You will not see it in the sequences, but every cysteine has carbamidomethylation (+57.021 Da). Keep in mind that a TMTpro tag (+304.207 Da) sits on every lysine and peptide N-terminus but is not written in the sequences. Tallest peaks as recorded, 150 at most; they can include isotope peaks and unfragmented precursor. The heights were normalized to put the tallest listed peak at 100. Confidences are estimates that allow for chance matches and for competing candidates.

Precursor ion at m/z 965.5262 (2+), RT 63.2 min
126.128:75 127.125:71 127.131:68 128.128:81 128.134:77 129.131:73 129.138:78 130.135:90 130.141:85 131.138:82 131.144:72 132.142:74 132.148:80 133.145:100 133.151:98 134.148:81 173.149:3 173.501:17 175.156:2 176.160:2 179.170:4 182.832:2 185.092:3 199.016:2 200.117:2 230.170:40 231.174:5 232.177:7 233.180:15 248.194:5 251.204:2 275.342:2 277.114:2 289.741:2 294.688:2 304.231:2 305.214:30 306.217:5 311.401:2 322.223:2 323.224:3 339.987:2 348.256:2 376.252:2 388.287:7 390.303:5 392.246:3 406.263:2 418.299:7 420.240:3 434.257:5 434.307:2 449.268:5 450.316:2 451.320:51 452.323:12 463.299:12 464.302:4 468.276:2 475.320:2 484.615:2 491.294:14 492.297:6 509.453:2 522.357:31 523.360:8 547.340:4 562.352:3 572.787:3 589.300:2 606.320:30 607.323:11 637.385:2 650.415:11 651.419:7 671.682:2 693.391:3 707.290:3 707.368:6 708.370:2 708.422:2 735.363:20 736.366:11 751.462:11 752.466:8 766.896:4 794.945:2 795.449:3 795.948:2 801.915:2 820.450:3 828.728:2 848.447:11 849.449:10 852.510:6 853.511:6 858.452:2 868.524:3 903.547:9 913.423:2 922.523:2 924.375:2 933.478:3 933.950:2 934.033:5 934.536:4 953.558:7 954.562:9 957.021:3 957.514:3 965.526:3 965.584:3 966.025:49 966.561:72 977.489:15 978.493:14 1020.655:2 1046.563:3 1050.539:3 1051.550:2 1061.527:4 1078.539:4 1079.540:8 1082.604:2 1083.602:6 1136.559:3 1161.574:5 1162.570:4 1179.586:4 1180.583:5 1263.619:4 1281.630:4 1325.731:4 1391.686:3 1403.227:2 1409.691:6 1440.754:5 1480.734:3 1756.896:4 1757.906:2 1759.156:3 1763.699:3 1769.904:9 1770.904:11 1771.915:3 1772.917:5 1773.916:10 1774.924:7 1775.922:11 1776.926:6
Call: WDELETTTQAK
Probability: 99%
Modifications: only the fixed ones; Elemental formula: C73[13C]14H138N16[15N]4O28; Monoisotopic mass: 1929.0341 Da; Error: +2.0 ppm; Backbone bonds with an ion: 10 of 10; Protein match: Spectrin beta chain, non-erythrocytic 2 (Sptbn2, Q9QWN8); Location: 1365-1375; Species: Rattus norvegicus; Observed mass: 1929.038 Da; Stretches of unproven order: none
Peak assignments: 126.128 (reporter ion), 127.125 (reporter ion), 127.131 (reporter ion), 128.128 (reporter ion), 128.134 (reporter ion), 129.131 (reporter ion), 129.138 (reporter ion), 130.135 (reporter ion), 130.141 (reporter ion), 131.138 (reporter ion), 131.144 (reporter ion), 132.142 (reporter ion), 132.148 (reporter ion), 133.145 (reporter ion), 133.151 (reporter ion), 134.148 (reporter ion), 305.214 (whole tag), 306.217 (whole tag isotope), 451.320 (y1), 452.323 (y1 isotope), 463.299 (a1), 464.302 (a1 isotope), 468.276 (y6-18^2+), 491.294 (b1), 492.297 (b1 isotope), 522.357 (y2), 523.360 (y2 isotope), 606.320 (b2), 607.323 (b2 isotope), 650.415 (y3), 651.419 (y3 isotope), 707.368 (a3), 708.370 (a3 isotope), 735.363 (b3), 736.366 (b3 isotope), 751.462 (y4), 752.466 (y4 isotope), 820.450 (a4), 848.447 (b4), 849.449 (b4 isotope), 852.510 (y5), 853.511 (y5 isotope), 953.558 (y6), 965.526 (precursor^2+), 977.489 (b5), 978.493 (b5 isotope), 1050.539 (a6), 1051.550 (a6 isotope), 1078.539 (b6), 1082.604 (y7), 1161.574 (b7-18), 1162.570 (b7-18 isotope), 1179.586 (b7), 1180.583 (b7 isotope)

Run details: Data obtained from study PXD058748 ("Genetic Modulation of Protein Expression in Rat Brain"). Organism: Rattus norvegicus. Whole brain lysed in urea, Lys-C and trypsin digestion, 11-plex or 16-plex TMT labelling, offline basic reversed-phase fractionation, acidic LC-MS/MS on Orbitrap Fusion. Experimental condition: material: whole brain. Proteins were subjected to digestion with trypsin. Acquired on Orbitrap Fusion with HCD.